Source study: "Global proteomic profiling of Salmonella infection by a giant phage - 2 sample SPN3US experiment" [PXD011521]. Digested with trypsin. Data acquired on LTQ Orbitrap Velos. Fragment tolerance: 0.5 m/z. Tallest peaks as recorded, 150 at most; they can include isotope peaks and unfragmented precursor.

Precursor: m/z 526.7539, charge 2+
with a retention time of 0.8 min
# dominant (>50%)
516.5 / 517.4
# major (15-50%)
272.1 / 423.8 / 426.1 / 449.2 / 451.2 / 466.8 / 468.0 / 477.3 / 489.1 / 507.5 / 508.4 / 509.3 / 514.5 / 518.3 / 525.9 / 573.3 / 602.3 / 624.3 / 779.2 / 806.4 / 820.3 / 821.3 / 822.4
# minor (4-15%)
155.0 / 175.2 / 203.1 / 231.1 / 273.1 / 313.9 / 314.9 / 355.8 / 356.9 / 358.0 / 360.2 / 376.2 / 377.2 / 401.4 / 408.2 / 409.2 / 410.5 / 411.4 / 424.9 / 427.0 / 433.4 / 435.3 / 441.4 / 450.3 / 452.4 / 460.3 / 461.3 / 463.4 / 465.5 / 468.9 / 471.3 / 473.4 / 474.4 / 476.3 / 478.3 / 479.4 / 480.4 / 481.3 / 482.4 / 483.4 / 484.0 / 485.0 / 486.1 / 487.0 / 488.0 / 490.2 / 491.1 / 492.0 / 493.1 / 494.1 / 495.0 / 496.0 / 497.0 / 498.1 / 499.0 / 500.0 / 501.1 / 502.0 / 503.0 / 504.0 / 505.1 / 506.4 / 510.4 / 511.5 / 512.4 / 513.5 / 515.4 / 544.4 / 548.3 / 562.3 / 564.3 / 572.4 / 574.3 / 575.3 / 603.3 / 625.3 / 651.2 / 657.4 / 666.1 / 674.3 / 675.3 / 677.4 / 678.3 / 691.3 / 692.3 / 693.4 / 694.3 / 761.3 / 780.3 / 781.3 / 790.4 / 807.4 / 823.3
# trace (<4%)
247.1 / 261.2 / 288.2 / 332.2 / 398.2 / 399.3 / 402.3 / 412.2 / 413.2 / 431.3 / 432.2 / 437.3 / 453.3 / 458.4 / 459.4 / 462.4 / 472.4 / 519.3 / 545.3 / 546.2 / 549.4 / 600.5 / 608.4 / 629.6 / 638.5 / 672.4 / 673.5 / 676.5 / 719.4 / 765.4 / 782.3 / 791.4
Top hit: not identified
Precursor neutral mass: 1051.493 Da